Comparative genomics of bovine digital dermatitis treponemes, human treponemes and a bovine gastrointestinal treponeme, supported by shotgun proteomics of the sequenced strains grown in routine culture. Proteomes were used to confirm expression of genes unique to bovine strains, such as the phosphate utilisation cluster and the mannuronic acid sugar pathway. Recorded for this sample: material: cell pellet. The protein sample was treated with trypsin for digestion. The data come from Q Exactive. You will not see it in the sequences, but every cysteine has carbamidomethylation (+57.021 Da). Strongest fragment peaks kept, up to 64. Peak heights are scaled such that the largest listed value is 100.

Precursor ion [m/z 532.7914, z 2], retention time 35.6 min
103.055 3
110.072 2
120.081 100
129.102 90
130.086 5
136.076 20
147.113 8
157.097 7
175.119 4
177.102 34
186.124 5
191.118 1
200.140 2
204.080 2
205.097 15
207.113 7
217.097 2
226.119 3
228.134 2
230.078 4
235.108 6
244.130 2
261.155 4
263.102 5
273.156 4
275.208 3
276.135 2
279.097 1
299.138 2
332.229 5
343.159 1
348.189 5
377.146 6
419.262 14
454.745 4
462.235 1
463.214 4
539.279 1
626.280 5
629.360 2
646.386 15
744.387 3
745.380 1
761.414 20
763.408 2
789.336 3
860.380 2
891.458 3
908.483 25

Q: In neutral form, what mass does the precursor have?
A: 1063.568 Da, from (m/z − 1.00728) × 2.

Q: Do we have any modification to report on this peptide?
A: Modifications to report: none.

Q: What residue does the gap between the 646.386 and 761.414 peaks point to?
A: Difference 115.028, in line with aspartate (D) (residue mass 115.027).

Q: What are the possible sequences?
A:
1. GVFDNLSGKK, near certain, 99%

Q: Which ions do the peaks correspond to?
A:
120.081 Imm-F
129.102 a2
130.086 y1-NH3
147.113 y1
157.097 b2
186.124 GK internal
200.140 NL-CO internal
228.134 NL internal
230.078 DN internal
235.108 FD-CO internal
263.102 FD internal
273.156 SGK internal
275.208 y2
332.229 y3
343.159 DNL internal
377.146 FDN internal
419.262 y4
454.745 y8 2+
629.360 y6-NH3
646.386 y6
744.387 y7-NH3
761.414 y7
891.458 y8-NH3
908.483 y8
Likely also present: GFAYYDSNK, 2+, precursor 532.74. Ions: b2 205.097, y2 261.155, b3 276.135, y3 348.189, y4 463.214, y5 626.280, y6 789.336, y7 860.380